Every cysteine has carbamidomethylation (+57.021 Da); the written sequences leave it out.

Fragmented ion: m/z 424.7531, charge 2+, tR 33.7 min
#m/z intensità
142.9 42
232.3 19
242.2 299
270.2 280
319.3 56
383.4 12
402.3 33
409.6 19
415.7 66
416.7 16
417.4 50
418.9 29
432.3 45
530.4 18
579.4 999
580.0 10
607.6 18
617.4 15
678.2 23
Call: LVGLFSGR (75%); or LGVLFSGR (15%)
Measured neutral mass: 847.492 Da
Marked peaks (best match): 232.3: y2 | 242.2: a3 | 270.2: b3 | 319.3: y3 | 383.4: b4 | 415.7: precursor-18(2+) | 530.4: b5 | 579.4: y5 | 617.4: b6

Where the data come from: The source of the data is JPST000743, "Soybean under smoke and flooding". Sample conditions: organism: Glycine max. The peptides result from digestion with trypsin. For these measurements the instrument was LTQ Orbitrap. Fragments were measured at unit resolution, so match them within 0.5 m/z.